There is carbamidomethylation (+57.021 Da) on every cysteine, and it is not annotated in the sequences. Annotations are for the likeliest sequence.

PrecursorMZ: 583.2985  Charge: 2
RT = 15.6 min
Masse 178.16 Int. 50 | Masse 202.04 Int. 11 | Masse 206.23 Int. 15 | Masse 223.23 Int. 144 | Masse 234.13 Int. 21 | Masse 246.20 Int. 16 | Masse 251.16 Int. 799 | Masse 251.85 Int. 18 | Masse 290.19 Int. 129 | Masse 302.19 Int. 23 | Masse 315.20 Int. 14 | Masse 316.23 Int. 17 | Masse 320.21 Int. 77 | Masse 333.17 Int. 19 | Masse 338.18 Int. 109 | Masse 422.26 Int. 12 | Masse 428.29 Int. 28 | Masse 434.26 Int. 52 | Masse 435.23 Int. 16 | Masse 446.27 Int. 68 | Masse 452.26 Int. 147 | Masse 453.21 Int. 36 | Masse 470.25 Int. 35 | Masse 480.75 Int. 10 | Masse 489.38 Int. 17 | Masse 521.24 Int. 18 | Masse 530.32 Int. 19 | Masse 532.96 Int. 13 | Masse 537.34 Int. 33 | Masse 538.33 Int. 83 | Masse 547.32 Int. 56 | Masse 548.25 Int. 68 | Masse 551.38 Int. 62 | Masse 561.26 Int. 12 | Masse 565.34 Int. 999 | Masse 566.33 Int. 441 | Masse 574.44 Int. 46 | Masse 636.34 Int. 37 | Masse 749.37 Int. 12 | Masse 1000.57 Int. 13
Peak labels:
574.44  prec-H2O(2+)
636.34  y5
1000.57  b9
422.26  y3
Rank 1: TSNNIDVKKM(+15.99) [highly likely]
PTMs: oxidation on M10 | Chemical formula: C47H84N14O18S | Calculated mass: 1164.5809 Da | Error: +1.3 ppm | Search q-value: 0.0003 | From protein: Apolipoprotein D (APOD, P05090) | Location: 168-177 | Taxon: Homo sapiens | Neutral mass: 1164.582 Da | Stretches of unproven order: T1-I5, D6-V7

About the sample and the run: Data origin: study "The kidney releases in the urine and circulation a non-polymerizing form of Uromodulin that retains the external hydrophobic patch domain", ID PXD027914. The origin of the sample is Homo sapiens. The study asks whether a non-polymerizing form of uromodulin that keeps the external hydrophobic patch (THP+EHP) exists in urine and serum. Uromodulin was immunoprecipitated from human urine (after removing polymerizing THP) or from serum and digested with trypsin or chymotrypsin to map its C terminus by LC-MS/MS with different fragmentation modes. Conditions of this sample: method: Orbitrap Fusion Lumos, chymotrypsin digest, CID. Proteolytic enzyme: chymotrypsin. The data were collected using CID fragmentation. Fragments were measured at unit resolution, so match them within 0.5 m/z.